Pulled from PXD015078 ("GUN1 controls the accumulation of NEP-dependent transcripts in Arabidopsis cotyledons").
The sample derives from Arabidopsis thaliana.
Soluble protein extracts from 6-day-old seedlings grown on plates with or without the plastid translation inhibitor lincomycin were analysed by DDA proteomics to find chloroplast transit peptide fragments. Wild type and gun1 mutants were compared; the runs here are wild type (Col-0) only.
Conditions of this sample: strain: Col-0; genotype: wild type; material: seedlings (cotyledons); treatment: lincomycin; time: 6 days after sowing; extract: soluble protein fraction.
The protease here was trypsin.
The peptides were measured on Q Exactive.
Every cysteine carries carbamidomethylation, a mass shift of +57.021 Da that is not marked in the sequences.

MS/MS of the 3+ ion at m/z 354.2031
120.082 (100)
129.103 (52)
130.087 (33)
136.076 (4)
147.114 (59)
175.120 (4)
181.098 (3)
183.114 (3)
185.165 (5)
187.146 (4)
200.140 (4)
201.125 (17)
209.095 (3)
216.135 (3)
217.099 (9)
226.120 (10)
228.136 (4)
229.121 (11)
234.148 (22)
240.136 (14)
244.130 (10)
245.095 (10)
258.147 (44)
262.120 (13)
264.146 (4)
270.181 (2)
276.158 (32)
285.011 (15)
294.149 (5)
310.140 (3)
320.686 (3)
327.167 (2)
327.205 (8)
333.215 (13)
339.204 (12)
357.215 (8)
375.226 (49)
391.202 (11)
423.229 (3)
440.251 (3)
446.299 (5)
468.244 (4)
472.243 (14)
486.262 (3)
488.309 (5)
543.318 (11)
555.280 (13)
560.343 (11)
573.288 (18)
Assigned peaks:
- 147.114: y1 +K
- 276.158: y2 +E
- 375.226: y3 +V
- 488.309: y4 +L
- 244.130: b2 +DK
- 357.215: b3 +L
- 472.243: b4 +D
- 573.288: b5 +T
- 129.103: y1-H2O
- 130.087: y1-NH3
- 258.147: y2-H2O
- 226.120: b2-H2O
- 339.204: b3-H2O
- 555.280: b5-H2O
- 216.135: a2
- 201.125: internal LD-CO
- 229.121: internal LD
Rank 1: DKLDTLVEK - secure, 99%
Modifications: none
Chemical formula: C46H81N11O17
Precursor mass error: +5.9 ppm
Intensity explained: 56%
Cleavages seen: 7 of 8
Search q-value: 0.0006
Precursor neutral mass: 1059.587 Da
Residues the ladder does not order: D1-K2